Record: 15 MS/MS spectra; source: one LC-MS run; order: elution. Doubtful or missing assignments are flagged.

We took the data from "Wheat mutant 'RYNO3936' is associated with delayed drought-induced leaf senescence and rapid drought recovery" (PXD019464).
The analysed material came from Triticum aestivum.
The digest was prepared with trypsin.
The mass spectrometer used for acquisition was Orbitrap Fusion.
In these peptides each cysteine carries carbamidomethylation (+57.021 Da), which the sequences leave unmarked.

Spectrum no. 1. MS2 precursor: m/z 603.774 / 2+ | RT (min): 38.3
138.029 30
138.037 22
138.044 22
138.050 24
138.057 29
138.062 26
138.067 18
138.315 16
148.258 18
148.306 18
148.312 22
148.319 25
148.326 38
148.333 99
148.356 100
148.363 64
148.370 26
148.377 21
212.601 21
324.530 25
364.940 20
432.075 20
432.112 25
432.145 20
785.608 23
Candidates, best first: no confident match

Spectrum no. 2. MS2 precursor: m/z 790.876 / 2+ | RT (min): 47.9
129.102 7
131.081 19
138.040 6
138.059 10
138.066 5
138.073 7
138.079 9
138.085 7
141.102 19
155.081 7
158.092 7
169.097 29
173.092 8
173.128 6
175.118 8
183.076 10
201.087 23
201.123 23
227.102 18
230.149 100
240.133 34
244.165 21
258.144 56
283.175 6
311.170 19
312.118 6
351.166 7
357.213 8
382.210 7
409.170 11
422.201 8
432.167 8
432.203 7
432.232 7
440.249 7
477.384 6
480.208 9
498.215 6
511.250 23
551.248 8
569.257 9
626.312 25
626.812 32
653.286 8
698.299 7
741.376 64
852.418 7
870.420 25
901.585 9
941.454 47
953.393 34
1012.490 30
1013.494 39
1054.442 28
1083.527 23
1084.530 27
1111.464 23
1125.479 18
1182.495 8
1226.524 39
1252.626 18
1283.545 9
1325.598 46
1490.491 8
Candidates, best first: no peptide assigned

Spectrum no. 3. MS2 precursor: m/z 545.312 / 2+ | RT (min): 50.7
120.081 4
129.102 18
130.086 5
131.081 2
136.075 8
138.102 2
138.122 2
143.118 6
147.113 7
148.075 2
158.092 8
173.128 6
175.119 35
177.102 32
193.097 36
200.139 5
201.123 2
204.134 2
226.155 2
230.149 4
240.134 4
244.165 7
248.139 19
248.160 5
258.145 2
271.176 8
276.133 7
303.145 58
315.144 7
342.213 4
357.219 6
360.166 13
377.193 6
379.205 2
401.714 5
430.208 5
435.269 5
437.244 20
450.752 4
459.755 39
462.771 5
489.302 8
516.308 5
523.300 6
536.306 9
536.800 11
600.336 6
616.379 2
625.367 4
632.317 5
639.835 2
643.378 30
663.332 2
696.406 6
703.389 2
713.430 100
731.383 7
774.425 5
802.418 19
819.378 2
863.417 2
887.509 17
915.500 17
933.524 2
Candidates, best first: no reliable match

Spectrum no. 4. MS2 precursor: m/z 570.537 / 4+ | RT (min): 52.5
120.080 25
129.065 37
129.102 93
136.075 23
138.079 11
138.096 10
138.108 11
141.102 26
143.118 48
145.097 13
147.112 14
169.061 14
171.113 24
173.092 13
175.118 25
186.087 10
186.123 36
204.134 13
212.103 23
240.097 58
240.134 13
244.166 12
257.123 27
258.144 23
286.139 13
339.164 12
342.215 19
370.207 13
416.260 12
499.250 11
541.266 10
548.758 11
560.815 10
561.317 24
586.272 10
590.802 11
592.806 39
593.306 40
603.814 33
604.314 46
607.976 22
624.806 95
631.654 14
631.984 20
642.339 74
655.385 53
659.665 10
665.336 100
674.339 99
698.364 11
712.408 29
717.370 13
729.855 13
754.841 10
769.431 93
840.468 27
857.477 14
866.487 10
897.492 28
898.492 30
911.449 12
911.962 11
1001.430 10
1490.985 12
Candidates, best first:
1) [Acetyl]-SGVTADEDKKPAGDGGGAHINLK (prob. 90%)
Molecular formula: C95H155N29O36
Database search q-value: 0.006
Peak identities: y1 (147.112) | y4^2 (244.166) | y9 (866.487) | y13^2 (603.814) | y18^2 (911.449) | y18^3 (607.976) | y19^3 (631.654) | y20^3 (665.336) | y20^4 (499.250) | y21^3 (698.364) | y22^3 (717.370) | b3 (286.139) | y1-18 (129.102) | b2-18 (169.061) | a3 (258.144) | y13^2 iso1 (604.314) | y19^3 iso1 (631.984)

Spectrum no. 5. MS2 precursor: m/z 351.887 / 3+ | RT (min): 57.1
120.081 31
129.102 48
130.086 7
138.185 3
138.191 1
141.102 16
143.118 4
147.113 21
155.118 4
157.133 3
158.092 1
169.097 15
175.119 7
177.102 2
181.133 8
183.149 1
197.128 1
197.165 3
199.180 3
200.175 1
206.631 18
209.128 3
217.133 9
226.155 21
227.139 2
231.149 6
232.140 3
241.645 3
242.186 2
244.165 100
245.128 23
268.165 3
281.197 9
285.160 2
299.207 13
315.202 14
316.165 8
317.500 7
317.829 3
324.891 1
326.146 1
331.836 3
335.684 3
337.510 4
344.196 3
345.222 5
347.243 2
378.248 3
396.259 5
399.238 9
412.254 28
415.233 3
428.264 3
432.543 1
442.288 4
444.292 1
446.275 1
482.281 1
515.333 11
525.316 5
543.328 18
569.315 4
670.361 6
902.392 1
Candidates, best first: unidentified

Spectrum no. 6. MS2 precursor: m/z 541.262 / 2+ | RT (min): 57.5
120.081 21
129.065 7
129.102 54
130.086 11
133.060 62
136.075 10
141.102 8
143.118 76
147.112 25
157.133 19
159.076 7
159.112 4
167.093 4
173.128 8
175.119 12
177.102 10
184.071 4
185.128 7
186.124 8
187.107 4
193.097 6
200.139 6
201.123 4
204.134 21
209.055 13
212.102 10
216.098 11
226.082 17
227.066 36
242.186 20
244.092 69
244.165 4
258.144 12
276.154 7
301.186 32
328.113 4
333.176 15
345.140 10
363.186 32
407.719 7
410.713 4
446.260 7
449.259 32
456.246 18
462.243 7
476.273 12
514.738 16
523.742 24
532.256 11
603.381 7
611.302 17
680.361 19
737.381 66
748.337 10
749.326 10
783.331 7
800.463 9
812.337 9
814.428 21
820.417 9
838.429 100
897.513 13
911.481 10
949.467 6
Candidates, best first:
1) DQTGGFLSEK (prob. 45%)
2) DQTGSFLGEK (prob. 45%)
Peak identities (best match): y1 (147.112) | y2 (276.154) | y3 (363.186) | y4 (476.273) | y6 (680.361) | y7 (737.381) | y8 (838.429) | b2 (244.092) | b3 (345.140) | y1-18 (129.102) | y1-17 (130.086) | y2-18 (258.144) | y8-18 (820.417) | y8-18^2 (410.713) | y9-17 (949.467) | b2-18 (226.082) | b2-17 (227.066) | b3-17 (328.113) | a2 (216.098) | precursor-18^2 (532.256) | int(TG) (159.076) | int(LS-28) (173.128) | int(LS) (201.123) | Imm-F (120.081)

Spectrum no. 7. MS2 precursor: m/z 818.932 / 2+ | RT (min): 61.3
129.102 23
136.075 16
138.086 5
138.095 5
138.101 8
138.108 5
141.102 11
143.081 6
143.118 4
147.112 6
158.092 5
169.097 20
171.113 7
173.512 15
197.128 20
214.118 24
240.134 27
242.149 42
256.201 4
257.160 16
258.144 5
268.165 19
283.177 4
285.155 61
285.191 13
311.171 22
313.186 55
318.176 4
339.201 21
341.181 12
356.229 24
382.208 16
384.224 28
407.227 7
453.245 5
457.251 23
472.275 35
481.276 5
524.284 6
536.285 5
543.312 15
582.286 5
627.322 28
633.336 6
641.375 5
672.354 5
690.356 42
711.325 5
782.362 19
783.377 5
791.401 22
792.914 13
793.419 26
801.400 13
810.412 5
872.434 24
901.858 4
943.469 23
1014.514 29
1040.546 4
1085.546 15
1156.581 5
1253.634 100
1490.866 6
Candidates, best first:
1) AAAGIPGDLDGDAVAVPK (prob. 65%)
2) other (prob. 35%)
Peak identities: y1 (147.112) | y12 (1156.581) | y13 (1253.634) | y13^2 (627.322) | b2 (143.081) | b3 (214.118) | b5 (384.224) | b6 (481.276) | y1-18 (129.102) | a5 (356.229) | precursor-17^2 (810.412)

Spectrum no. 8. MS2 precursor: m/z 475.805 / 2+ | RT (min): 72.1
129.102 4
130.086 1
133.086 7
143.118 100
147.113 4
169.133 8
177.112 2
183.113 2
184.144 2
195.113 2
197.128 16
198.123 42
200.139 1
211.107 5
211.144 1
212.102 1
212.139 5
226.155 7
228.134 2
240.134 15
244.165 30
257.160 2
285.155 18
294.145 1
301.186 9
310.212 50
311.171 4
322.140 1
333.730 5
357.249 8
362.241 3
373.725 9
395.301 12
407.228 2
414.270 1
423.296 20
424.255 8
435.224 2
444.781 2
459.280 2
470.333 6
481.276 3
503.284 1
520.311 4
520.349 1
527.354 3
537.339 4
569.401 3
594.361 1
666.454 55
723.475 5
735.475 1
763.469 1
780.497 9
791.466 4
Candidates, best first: no peptide assigned

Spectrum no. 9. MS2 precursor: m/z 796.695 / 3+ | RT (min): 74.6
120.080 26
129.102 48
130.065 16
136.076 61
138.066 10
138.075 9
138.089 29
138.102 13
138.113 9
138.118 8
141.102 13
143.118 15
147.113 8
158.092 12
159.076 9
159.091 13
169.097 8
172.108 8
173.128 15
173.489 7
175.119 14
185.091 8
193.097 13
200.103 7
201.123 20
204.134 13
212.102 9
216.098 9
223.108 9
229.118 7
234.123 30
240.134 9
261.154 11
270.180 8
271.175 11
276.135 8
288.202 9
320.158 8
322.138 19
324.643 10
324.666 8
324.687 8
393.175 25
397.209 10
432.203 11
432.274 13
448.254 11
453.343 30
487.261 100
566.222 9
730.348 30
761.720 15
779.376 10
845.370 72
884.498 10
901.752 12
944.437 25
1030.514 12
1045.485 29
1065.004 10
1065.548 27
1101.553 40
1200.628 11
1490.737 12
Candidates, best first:
1) ESYWYNGTGSVVTVDQDPNTR (prob. 90%)
Molecular formula: C103H150N28O38
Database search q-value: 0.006
Peak identities: y1 (175.119) | y4 (487.261) | y6 (730.348) | y7 (845.370) | y8 (944.437) | y9 (1045.485) | b4 (566.222) | y1-17 (158.092) | int(GTG) (216.098) | Imm-Y (136.076) | Imm-W (159.091)

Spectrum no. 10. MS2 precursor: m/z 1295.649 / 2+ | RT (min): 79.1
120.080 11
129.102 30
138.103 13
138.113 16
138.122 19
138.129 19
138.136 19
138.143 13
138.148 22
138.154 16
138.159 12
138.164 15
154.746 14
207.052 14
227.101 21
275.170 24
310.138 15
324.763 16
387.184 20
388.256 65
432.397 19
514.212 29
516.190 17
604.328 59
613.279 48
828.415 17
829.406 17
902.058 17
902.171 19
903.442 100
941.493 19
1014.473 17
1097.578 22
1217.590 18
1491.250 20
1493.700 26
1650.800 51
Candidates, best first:
1) SKPETGEVIGVFESVQPSDTDLGAK (prob. 90%)
Molecular formula: C112H180N28O42
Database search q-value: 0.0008
Peak identities: y3 (275.170) | y4 (388.256) | y6 (604.328) | y9 (903.442) | y12 (1217.590) | y14 (1493.700) | b8 (828.415) | b9 (941.493) | b11 (1097.578) | y1-18 (129.102) | y10-17 (1014.473) | int(PE) (227.101) | int(TGEV) (387.184) | int(PETGE) (514.212) | int(PSDTD) (516.190) | int(PETGEV) (613.279) | Imm-F (120.080)

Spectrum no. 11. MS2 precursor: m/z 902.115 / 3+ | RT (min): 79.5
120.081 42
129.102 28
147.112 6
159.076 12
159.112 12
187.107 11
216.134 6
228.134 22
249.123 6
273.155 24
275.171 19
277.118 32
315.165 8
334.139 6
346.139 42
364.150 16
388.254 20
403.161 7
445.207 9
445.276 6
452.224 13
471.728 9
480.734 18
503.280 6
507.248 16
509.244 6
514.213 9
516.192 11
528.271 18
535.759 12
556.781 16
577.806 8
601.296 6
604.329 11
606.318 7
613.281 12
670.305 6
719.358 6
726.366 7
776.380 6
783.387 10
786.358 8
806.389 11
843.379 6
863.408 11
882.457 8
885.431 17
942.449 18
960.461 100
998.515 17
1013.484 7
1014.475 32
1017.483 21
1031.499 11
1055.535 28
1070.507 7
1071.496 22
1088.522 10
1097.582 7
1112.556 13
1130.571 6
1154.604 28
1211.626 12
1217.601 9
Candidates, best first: none found

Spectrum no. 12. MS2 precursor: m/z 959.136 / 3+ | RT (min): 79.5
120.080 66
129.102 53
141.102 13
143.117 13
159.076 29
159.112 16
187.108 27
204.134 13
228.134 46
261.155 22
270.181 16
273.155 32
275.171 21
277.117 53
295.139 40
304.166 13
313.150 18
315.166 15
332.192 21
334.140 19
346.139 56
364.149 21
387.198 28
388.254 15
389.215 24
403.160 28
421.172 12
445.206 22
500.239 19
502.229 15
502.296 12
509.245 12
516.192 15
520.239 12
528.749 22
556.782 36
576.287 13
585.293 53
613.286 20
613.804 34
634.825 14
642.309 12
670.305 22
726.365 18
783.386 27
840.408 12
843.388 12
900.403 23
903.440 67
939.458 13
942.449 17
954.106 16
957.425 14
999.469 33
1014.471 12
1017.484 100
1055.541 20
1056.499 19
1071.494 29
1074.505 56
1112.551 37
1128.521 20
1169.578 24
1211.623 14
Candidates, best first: not identified

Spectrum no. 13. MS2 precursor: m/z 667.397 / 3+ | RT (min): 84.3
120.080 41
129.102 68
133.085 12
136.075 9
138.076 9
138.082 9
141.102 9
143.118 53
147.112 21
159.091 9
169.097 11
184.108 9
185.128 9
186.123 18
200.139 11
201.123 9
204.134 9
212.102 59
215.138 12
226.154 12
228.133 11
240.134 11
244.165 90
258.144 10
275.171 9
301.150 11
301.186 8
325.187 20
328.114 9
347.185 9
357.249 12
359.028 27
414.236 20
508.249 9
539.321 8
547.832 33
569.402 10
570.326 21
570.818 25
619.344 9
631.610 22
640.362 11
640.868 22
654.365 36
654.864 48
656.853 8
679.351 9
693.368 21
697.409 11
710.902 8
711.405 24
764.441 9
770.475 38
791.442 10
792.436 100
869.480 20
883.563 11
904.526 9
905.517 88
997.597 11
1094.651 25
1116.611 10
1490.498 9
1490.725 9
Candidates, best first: unidentified

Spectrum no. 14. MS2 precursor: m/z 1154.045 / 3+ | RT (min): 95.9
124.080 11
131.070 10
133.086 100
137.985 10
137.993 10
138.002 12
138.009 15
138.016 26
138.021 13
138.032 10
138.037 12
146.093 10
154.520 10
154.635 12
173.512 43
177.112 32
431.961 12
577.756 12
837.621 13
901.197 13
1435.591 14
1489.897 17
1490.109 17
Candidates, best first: not identified

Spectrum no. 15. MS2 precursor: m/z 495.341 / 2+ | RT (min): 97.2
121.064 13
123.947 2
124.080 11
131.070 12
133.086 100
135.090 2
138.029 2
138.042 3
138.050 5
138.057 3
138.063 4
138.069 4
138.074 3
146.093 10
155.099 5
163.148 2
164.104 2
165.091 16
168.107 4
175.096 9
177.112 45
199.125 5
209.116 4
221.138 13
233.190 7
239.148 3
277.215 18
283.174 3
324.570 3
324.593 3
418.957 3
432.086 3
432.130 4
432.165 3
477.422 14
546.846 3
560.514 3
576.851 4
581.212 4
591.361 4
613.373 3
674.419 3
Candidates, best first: no peptide assigned